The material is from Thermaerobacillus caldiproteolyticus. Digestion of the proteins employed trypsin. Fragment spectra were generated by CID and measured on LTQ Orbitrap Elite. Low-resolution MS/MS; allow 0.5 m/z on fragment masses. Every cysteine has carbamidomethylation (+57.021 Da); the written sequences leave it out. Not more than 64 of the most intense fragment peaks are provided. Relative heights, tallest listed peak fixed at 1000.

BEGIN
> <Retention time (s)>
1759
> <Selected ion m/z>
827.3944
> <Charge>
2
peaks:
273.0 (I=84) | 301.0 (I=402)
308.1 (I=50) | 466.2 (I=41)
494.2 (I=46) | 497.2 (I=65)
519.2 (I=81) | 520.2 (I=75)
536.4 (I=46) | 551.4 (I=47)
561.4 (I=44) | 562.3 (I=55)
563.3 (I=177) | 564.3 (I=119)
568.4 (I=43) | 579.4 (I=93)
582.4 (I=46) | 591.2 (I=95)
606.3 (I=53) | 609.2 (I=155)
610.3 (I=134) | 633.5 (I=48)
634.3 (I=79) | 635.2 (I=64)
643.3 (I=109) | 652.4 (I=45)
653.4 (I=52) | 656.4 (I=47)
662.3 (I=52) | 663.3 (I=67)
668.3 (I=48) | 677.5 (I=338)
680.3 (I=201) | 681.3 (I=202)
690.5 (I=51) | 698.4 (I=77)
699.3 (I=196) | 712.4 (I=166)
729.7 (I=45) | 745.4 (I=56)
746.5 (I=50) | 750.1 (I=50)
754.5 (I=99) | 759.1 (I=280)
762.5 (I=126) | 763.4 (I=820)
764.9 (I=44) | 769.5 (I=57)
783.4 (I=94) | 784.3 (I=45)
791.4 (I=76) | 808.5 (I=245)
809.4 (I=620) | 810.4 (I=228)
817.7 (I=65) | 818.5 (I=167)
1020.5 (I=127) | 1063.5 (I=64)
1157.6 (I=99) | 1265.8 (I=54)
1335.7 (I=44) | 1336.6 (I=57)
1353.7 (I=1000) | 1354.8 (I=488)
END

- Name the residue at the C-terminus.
  Lysine, symbol K.

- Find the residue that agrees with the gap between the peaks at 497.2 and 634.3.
  Taking the difference yields 137.1, in agreement with histidine (H), residue mass 137.1.

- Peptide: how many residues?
  14 amino acid residues.

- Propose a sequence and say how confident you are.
  HYPVHSDNIAMNQK
Certainty: 0.99

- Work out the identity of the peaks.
  301.0 b2 | 497.2 b4 | 579.4 y10^2 | 591.2 y5 | 606.3 a5 | 634.3 b5 | 677.5 y12^2 | 754.5 b13^2 | 759.1 y13^2 | 808.5 a7 | 1020.5 y9 | 1063.5 b9 | 1157.6 y10 | 1335.7 y12-H2O | 1336.6 y12-NH3 | 1353.7 y12 | 1354.8 y12+i